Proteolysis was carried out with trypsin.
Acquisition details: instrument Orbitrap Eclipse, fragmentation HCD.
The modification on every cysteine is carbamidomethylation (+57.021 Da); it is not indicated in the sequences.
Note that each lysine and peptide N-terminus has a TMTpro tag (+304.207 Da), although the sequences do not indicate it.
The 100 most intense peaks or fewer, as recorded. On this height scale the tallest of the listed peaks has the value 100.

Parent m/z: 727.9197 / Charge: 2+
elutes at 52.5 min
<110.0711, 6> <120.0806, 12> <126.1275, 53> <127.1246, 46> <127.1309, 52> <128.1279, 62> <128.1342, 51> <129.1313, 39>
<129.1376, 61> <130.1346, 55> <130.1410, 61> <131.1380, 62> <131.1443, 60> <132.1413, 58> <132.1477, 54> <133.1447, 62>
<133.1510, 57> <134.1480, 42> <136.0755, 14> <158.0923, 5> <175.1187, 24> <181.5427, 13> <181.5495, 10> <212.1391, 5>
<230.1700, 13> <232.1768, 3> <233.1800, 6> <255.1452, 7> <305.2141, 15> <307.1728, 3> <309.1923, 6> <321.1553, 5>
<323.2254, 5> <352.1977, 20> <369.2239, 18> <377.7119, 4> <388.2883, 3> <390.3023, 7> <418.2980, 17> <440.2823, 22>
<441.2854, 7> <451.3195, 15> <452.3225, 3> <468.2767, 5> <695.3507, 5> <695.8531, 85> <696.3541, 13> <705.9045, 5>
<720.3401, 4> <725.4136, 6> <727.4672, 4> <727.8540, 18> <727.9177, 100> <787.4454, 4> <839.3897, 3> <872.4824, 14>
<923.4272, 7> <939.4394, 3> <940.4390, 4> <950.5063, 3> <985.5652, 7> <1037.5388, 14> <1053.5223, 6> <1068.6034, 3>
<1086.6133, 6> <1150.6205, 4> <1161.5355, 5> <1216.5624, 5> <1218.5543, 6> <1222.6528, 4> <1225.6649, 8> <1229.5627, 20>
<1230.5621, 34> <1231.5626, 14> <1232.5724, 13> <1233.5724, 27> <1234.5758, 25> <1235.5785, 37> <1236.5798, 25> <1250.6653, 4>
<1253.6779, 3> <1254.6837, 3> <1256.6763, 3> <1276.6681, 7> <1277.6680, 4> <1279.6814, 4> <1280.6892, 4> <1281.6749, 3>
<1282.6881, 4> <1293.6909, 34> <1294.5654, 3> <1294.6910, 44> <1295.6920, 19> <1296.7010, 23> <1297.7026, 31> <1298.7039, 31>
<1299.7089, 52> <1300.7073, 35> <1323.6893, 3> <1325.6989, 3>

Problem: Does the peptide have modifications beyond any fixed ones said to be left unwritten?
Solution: No, none.

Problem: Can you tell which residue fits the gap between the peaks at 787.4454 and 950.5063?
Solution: Gap 163.0609: tyrosine (Y), residue mass 163.0633.

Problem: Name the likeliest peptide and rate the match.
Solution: LSYGFLTPPR
Chance of being right: 99%

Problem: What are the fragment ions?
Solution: 727.9177 prec 2+, 128.1279 reporter ion, 133.1447 reporter ion, 131.1380 reporter ion, 129.1376 reporter ion, 130.1410 reporter ion, 131.1443 reporter ion, 132.1413 reporter ion, 133.1510 reporter ion, 130.1346 reporter ion, 132.1477 reporter ion, 126.1275 reporter ion, 127.1309 reporter ion, 128.1342 reporter ion, 127.1246 reporter ion, 134.1480 reporter ion, 129.1313 reporter ion, 175.1187 y1, 352.1977 y3-NH3, 369.2239 y3, 418.2980 b1, 305.2141 whole tag, 136.0755 Imm-Y, 1037.5388 y9, 872.4824 b5, 120.0806 Imm-F, 390.3023 a1, 985.5652 b6, 255.1452 y2-NH3, 1086.6133 b7, 725.4136 b4, 158.0923 y1-NH3, 787.4454 y7, 1068.6034 b7-H2O, 950.5063 y8